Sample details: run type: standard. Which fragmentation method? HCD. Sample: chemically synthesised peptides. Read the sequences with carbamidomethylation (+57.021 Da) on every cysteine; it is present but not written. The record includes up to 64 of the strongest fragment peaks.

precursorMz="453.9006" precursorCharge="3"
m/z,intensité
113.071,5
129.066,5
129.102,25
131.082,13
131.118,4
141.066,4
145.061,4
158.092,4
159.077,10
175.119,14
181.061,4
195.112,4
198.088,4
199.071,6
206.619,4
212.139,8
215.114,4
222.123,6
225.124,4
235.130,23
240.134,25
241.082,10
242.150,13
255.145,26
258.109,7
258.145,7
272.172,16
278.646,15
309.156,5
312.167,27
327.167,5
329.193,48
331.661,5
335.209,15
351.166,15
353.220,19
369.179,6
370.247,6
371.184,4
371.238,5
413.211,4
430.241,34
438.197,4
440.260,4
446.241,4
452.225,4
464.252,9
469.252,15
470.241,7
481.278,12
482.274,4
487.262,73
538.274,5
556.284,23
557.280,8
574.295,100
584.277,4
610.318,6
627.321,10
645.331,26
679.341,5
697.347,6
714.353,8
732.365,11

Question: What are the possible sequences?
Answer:
- EKLQESASGTGPR | 99%

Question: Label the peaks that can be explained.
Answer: y6 (574.30), y5 (487.26), y3 (329.19), y4 (430.24), y3-NH3 (312.17), y7 (645.33), y2-NH3 (255.15), b2-H2O (240.13), y6-H2O (556.28), y5-H2O++ (235.13), b3-H2O (353.22), y2 (272.17), y6-H2O++ (278.65), y5-H2O (469.25), y1 (175.12), internal LQ (242.15), internal SA-CO (131.08), b4-H2O (481.28), y8 (732.37), internal SA (159.08), y7-H2O (627.32), y8-H2O (714.35), y5-NH3 (470.24), internal QE (258.11), b2 (258.15), internal KLQ (370.25), b5-H2O (610.32), b6-H2O (697.35), y4-NH3 (413.21), internal SG (145.06), y4-H2O++ (206.62), internal SA-H2O (141.07), y1-NH3 (158.09)